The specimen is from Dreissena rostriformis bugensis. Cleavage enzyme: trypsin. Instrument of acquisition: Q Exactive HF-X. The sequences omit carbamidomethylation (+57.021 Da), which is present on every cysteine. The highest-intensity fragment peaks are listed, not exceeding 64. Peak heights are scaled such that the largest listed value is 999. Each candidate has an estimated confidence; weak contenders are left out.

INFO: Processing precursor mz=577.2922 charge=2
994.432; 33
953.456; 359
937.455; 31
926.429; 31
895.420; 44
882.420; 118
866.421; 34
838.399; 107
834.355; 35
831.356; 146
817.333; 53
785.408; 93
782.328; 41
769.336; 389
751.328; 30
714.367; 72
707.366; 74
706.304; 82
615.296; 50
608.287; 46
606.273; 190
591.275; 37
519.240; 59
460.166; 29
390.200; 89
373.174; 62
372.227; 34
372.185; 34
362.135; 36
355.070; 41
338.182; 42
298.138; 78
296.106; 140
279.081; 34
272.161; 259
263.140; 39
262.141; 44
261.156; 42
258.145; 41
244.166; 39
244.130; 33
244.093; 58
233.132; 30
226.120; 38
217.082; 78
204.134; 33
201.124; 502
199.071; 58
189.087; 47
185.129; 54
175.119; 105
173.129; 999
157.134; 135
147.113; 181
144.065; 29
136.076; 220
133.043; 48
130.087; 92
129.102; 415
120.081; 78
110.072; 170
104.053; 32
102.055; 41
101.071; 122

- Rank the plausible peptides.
  TVAIYSEQDK - 99%

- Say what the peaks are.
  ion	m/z
a2	173.129
b2	201.124
y1-18	129.102
y6	769.336
y8	953.456
b3	272.161
imm. Y	136.076
y5	606.273
y1	147.113
internal AI-28	157.134
imm. Q	101.071
y7	882.420
y1-17	130.087
y3	390.200
internal SE	217.082
y3-17	373.174
y4	519.240
internal SE-18	199.071
internal QD	244.093
internal AI	185.129
internal SE-28	189.087
y2	262.141
imm. E	102.055
a3	244.166
y3-18	372.185
y2-18	244.130
y6-18	751.328
internal SEQD	460.166
Probably co-isolated: KLEEDVAIQDDSNQK (3+, m/z 577.95): y5 591.275, b5 615.296, y6 706.304, b6 714.367, b7 785.408, y7 834.355